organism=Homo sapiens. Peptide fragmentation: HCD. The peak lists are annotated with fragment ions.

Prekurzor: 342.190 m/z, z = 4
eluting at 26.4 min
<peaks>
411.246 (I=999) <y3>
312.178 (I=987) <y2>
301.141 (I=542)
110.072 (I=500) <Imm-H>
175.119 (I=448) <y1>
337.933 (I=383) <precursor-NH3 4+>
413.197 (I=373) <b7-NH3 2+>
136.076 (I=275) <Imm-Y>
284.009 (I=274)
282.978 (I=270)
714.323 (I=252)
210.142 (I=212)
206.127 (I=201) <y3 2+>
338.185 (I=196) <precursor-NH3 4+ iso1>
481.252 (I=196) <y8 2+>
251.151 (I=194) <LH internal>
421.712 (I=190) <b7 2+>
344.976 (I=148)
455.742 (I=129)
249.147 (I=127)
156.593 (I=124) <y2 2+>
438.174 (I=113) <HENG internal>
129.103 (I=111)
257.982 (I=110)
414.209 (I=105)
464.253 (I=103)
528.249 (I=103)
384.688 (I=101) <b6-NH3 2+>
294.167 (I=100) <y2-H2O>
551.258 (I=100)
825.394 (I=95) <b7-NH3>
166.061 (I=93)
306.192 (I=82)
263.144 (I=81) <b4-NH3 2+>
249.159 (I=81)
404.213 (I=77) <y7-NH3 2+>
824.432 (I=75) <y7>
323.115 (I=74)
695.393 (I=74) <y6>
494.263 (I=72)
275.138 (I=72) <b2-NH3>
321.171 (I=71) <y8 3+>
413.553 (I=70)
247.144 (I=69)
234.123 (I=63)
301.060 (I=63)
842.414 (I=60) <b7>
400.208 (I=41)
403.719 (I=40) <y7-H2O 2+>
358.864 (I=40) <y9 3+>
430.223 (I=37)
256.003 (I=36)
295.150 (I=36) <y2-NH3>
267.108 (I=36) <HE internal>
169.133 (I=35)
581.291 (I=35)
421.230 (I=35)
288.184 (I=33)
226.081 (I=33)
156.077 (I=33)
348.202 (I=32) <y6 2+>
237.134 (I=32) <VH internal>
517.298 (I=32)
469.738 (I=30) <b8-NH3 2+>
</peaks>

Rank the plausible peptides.
KYLHENGIVHR
Match probability: 0.99

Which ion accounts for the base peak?
The ion y3 accounts for m/z 411.246: the last 3 residues (VHR), charge 1+.

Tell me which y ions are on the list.
y1, y2, y3, y6, y7, y8 and y9.